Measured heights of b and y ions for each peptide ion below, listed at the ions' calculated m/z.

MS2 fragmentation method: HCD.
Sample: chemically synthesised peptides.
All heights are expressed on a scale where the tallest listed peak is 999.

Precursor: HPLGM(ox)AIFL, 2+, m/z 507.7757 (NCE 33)
132.102	509	y1
235.119	250	b2
276.634	270	b5++
279.170	999	y2
312.152	80	b6++
348.203	60	b3
405.224	80	b4
552.260	280	b5
623.297	949	b6
736.381	699	b7
883.449	130	b8

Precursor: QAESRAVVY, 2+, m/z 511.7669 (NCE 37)
182.081	999	y1
200.103	43	b2
281.150	217	y2
286.643	217	b5++
371.696	43	b7++
412.219	348	y7++
421.230	304	b8++
572.279	478	b5
643.316	174	b6
694.388	391	y6
742.384	304	b7
823.431	869	y7
841.453	87	b8
894.468	391	y8

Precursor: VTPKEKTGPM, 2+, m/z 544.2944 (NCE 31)
201.123	100	b2
247.111	30	y2
304.133	10	y3
395.710	40	y7++
444.236	999	y8++
494.760	140	y9++
533.275	20	y5
662.318	100	y6
790.413	60	y7
887.466	230	y8

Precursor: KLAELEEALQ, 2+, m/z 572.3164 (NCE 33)
147.076	999	y1
242.186	10	b2
260.160	210	y2
313.223	20	b3
407.221	30	b7++
442.266	40	b4
442.740	20	b8++
555.350	60	b5
684.393	70	b6
813.435	130	b7
884.472	340	b8
997.556	200	b9

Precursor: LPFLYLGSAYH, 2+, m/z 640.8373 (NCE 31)
156.077	529	y1
211.144	270	b2
319.140	320	y2
358.213	699	b3
534.231	689	y5
584.295	869	y10++
647.315	490	y6
810.378	999	y7
923.462	709	y8
1070.531	490	y9

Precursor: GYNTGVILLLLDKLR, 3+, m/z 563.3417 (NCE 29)
175.119	50	y1
208.653	10	y3++
221.092	340	b2
288.203	40	y2
322.708	30	y5++
335.135	70	b3
379.250	50	y6++
416.298	130	y3
435.792	70	y7++
436.183	50	b4
492.334	130	y8++
531.325	160	y4
548.876	280	y9++
598.410	100	y10++
626.921	569	y11++
644.409	230	y5
677.445	490	y12++
734.466	999	y13++
757.493	240	y6
870.577	210	y7
983.661	180	y8
1096.745	130	y9
1195.814	10	y10
1252.835	30	y11

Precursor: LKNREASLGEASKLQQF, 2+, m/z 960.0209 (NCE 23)
294.145	69	y2
422.203	97	y3
512.330	28	b4
535.287	83	y4
641.373	42	b5
663.382	55	y5
692.881	83	b13++
712.410	55	b6
749.423	180	b14++
750.414	111	y6
799.442	42	b7
813.452	638	b15++
821.452	111	y7
839.431	111	y15++
877.481	999	b16++
903.479	28	y16++
912.526	166	b8
1007.516	97	y9
1098.590	139	b10
1169.627	111	b11
1207.632	28	y11
1278.669	28	y12
1384.754	83	b13
1497.838	97	b14
1625.897	28	b15

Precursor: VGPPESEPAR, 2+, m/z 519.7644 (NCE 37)
157.097	30	b2
175.119	50	y1
254.150	10	b3
343.209	140	y3
393.193	450	y7++
441.719	869	y8++
470.230	10	y9++
472.251	30	y4
559.283	220	y5
688.326	170	y6
785.379	999	y7
882.432	50	y8
939.453	80	y9

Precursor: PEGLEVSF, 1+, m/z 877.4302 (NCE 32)
166.086	40	y1
227.103	360	b2
253.118	80	y2
284.124	719	b3
352.187	30	y3
397.208	490	b4
481.229	20	y4
526.251	999	b5
625.319	370	b6
712.351	80	b7

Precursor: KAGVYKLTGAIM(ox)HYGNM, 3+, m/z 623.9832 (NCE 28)
150.058	500	y1
200.139	250	b2
264.101	250	y2
321.123	125	y3
356.229	125	b4
380.739	250	b7++
431.263	125	b8++
484.186	187	y4
495.293	62	b10++
519.293	187	b5
621.245	187	y5
647.388	375	b6
693.882	437	b13++
757.860	187	y13++
760.472	187	b7
768.280	187	y6
775.413	312	b14++
803.924	312	b15++
807.394	125	y14++
835.905	624	y15++
860.946	375	b16++
871.424	999	y16++
881.364	125	y7
1009.423	437	y9
1110.471	312	y10

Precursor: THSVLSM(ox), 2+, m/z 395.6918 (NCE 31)
166.053	849	y1
239.114	999	b2
253.085	609	y2
326.146	569	b3
425.214	360	b4
465.238	50	y4
538.298	150	b5